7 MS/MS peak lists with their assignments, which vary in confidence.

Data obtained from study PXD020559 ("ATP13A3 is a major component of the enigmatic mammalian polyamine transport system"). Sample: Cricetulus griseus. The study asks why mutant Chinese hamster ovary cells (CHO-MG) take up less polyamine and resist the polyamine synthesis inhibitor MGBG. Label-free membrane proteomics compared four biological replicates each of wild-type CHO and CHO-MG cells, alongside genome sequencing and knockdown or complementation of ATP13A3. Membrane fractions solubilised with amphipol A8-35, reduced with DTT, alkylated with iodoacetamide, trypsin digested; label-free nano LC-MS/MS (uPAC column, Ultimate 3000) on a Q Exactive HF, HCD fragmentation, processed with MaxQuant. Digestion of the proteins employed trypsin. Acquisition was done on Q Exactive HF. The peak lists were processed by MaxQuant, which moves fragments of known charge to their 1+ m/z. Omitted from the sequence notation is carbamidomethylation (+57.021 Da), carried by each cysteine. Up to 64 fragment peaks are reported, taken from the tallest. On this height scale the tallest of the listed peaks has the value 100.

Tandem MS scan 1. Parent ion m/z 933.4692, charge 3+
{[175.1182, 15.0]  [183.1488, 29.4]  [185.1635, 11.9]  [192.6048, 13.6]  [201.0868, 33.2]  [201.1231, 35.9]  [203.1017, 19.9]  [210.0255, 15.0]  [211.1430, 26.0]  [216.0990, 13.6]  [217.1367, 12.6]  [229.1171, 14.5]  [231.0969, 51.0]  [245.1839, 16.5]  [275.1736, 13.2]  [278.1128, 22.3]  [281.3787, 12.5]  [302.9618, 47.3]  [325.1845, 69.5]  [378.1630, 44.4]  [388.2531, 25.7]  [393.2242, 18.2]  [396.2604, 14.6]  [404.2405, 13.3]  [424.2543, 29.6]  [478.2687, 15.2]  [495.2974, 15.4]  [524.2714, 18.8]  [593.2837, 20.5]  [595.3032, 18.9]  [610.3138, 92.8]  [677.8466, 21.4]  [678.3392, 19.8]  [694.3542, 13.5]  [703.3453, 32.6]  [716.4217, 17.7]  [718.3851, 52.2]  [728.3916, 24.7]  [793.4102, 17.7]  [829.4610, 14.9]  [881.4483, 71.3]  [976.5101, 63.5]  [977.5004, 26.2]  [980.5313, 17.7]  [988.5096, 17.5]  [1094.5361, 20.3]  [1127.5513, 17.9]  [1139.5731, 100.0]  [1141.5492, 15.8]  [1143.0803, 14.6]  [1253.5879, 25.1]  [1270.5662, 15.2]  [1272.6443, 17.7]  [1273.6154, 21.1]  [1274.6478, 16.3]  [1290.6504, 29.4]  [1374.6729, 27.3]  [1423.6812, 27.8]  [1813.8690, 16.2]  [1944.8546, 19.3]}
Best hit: TLRDIETFYNTSIEEMPLNVADLI isolated at M+1 (confidence 45%); alternatively TLRDIETFYNTSIEEMPLN(+0.98)VADLI (confidence 10%)
Precursor neutral mass: 2797.386 Da (M+1 peak)
Fragment assignments for the first candidate: 245.1839 y(2) | 728.3916 b(6) | 976.5101 b(8) | 1139.5731 b(9) | 677.8466 b(11) 2+ | 1423.6812 b(12)-H2O

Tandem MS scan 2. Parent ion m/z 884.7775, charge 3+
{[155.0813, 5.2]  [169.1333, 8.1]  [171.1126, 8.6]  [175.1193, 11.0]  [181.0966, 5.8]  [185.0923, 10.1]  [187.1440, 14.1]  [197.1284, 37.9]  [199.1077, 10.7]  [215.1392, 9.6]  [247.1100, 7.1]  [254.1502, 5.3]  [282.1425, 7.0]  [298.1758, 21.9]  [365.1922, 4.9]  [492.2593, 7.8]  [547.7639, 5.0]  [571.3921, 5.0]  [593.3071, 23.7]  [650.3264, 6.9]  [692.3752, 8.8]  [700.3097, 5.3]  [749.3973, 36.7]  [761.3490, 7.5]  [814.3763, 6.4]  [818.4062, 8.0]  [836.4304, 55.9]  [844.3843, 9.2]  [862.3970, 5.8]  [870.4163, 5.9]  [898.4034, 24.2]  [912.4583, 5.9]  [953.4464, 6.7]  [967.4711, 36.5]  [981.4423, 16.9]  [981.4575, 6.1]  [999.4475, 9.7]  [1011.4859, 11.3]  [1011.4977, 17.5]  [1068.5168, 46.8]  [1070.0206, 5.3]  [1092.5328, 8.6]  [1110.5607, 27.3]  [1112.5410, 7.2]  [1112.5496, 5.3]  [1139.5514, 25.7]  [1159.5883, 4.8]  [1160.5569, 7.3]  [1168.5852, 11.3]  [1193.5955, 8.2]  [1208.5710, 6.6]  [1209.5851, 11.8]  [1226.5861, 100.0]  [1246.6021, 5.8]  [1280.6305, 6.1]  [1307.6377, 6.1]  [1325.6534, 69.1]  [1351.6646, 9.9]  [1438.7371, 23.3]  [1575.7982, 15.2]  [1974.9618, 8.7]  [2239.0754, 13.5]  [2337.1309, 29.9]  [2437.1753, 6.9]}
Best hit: LTTPTYGDLN(+0.98)HLVSATM(+15.99)SGVTTSLR (confidence 55%); alternatively LTTPTYGDLNHLVSATM(+15.99)SGVTTSLR isolated at M+1 (confidence 15%)
The 1 Da shift has two readings: isotope or deamidation.
Precursor neutral mass: 2651.311 Da
Fragment assignments for the first candidate: 175.1193 y(1) | 967.4711 y(9) | 1068.5168 y(10) | 1139.5514 y(11) | 1226.5861 y(12) | 1325.6534 y(13) | 1438.7371 y(14) | 1575.7982 y(15) | 1070.0206 y(20) 2+ | 2337.1309 y(22) | 215.1392 b(2) | 1208.5710 y(12)-H2O | 1209.5851 y(12)-NH3 | 1307.6377 y(13)-H2O | 1160.5569 y(22)-NH3 2+ | 197.1284 b(2)-H2O | 298.1758 b(3)-H2O | 187.1440 a(2)

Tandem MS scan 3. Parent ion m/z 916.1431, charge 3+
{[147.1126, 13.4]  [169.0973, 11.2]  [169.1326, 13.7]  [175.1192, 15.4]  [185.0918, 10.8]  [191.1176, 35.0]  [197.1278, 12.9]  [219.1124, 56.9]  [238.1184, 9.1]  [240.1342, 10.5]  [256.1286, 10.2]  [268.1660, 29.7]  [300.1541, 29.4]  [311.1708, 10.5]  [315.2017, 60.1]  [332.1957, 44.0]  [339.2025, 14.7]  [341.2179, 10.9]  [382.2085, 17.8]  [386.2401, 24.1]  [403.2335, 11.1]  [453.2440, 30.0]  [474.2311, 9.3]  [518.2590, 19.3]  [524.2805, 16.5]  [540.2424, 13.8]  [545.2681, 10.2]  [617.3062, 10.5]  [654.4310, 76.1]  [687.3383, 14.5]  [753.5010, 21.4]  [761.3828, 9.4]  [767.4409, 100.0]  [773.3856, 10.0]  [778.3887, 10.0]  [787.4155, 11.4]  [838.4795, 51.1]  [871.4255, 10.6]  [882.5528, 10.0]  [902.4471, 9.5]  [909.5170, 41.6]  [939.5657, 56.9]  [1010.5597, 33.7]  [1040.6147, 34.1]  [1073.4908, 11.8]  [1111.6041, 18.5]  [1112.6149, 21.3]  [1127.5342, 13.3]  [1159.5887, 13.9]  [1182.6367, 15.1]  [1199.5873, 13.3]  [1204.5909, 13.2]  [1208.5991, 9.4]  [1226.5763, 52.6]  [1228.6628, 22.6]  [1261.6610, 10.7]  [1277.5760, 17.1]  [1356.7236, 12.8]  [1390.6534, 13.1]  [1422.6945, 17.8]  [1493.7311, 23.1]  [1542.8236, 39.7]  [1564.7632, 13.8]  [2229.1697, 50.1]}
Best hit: unidentified
Precursor neutral mass: 2745.407 Da

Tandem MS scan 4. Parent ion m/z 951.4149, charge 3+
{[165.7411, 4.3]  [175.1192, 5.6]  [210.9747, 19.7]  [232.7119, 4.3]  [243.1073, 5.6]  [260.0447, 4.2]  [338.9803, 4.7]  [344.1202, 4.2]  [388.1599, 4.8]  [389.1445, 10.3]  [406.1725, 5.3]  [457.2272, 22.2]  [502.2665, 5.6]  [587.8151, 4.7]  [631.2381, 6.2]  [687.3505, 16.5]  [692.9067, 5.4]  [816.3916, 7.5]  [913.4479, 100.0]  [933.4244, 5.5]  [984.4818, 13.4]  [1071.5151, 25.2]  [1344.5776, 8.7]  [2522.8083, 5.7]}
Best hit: QNYQNSESGEKNEGSESAPEGQAQQR (confidence 90%)
Elemental formula: C112H174N38O50
Precursor neutral mass: 2851.223 Da
Fragment assignments: 175.1192 y(1) | 502.2665 y(4) | 687.3505 y(6) | 816.3916 y(7) | 913.4479 y(8) | 457.2272 y(8) 2+ | 984.4818 y(9) | 1071.5151 y(10) | 243.1073 b(2) | 406.1725 b(3) | 388.1599 b(3)-H2O | 389.1445 b(3)-NH3 | 631.2381 b(5)-NH3

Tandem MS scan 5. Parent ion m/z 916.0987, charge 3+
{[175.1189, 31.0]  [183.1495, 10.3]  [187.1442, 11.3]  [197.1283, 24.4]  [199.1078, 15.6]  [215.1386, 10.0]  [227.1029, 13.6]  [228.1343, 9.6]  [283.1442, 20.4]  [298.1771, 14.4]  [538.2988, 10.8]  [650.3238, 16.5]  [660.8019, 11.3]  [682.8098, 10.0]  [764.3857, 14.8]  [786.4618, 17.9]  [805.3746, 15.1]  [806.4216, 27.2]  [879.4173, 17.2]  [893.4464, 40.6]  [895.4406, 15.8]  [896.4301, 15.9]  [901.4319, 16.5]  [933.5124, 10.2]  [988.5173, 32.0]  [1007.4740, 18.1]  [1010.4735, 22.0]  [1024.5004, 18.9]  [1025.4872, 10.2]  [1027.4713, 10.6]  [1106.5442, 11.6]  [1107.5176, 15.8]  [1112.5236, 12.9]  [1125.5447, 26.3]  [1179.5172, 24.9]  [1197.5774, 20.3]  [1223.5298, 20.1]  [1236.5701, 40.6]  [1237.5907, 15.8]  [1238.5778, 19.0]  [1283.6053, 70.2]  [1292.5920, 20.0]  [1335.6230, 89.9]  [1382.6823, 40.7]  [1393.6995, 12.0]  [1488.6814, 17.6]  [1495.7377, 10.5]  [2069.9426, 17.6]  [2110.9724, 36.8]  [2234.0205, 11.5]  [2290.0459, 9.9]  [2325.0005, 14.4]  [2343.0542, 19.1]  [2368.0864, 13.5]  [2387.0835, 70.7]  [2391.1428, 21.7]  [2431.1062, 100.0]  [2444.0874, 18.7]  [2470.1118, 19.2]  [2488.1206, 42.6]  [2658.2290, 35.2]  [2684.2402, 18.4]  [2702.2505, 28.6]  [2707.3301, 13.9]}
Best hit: LTTPTYGDLNHLVSATMSGVTTCLR and a calcium ion in place of two protons (+37.947 Da), position not fixed by the fragments (confidence 90%)
Precursor neutral mass: 2745.274 Da
Fragment assignments: 175.1189 y(1) | 650.3238 y(5) | 806.4216 y(7) | 893.4464 y(8) | 1024.5004 y(9) | 1125.5447 y(10) | 1283.6053 y(12) | 1382.6823 y(13) | 1495.7377 y(14) | 2069.9426 y(19) | 2431.1062 y(22) | 215.1386 b(2) | 682.8098 b(12) 2+ | 1007.4740 y(9)-NH3 | 1107.5176 y(10)-H2O | 197.1283 b(2)-H2O | 298.1771 b(3)-H2O | 187.1442 a(2)

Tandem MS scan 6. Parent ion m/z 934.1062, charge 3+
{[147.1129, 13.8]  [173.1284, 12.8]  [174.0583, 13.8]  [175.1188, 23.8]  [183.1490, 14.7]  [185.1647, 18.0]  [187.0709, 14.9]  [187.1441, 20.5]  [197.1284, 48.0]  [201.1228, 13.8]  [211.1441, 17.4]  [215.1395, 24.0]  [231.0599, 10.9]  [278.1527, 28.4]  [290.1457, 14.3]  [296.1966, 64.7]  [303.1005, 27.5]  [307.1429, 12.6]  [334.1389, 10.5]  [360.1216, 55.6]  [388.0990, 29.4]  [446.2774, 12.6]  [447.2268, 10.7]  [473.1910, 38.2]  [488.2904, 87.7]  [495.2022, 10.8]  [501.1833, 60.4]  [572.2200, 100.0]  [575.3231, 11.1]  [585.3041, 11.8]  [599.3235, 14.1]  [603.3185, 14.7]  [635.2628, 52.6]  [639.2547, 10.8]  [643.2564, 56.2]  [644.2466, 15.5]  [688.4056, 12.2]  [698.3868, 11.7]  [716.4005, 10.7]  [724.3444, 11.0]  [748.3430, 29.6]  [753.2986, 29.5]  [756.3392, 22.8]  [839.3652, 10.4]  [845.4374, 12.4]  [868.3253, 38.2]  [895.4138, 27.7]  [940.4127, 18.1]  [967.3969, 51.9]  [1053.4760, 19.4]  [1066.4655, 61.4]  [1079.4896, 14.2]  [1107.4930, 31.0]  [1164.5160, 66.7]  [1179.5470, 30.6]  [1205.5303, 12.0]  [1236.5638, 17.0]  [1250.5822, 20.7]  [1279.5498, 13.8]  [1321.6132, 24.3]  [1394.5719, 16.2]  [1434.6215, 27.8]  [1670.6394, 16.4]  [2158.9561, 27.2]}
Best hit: LTVIDTPGFGDHINN(+0.98)ENCWQPIMK (confidence 50%); alternatively LTVIDTPGFGDHIN(+0.98)NENCWQPIMK (confidence 30%); alternatively LTVIDTPGFGDHINNEN(+0.98)CWQPIMK (confidence 5%)
The doubt is over which residue is modified.
Precursor neutral mass: 2799.297 Da
Fragment assignments for the first candidate: 147.1129 y(1) | 278.1527 y(2) | 488.2904 y(4) | 1205.5303 y(9) | 1434.6215 y(11) | 1079.4896 y(18) 2+ | 215.1395 b(2) | 599.3235 y(5)-NH3 | 197.1284 b(2)-H2O | 296.1966 b(3)-H2O | 187.1441 a(2)

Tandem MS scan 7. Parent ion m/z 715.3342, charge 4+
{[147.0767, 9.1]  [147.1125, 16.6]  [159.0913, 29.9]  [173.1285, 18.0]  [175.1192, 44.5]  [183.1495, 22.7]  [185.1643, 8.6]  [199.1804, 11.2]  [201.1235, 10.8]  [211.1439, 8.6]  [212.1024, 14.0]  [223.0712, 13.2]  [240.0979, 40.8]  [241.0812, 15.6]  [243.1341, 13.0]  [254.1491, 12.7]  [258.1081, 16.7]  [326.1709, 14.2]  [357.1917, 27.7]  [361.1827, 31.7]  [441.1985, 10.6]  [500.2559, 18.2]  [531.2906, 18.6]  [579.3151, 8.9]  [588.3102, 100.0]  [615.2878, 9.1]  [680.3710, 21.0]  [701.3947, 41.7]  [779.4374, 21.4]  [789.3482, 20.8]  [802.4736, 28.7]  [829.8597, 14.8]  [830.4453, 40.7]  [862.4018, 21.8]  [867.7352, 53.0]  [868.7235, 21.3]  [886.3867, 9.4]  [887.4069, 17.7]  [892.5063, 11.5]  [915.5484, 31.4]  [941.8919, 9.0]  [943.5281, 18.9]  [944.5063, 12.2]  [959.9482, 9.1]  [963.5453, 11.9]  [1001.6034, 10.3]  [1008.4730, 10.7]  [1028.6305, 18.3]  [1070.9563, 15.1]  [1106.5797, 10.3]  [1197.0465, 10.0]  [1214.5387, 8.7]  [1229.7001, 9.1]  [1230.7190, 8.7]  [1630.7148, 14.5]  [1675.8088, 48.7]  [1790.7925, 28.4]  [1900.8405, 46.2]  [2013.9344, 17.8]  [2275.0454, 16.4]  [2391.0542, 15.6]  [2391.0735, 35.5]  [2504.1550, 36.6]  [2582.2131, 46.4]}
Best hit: EQPLDDELKDAFQNAYLELGGLGER and a calcium ion in place of two protons (+37.947 Da), position not fixed by the fragments (confidence 90%)
Precursor neutral mass: 2857.308 Da
Fragment assignments: 175.1192 y(1) | 361.1827 y(3) | 531.2906 y(5) | 588.3102 y(6) | 701.3947 y(7) | 830.4453 y(8) | 943.5281 y(9) | 1106.5797 y(10) | 1790.7925 y(16) | 959.9482 y(17) 2+ | 2391.0735 y(21) | 2504.1550 y(22) | 867.7352 y(23) 3+ | 258.1081 b(2) | 2013.9344 y(18)-H2O | 240.0979 b(2)-H2O | 241.0812 b(2)-NH3 | 1070.9563 b(18)-NH3 2+ | 183.1495 int PL-CO | 211.1439 int PL | 243.1341 int EL | 326.1709 int PLD | 441.1985 int PLDD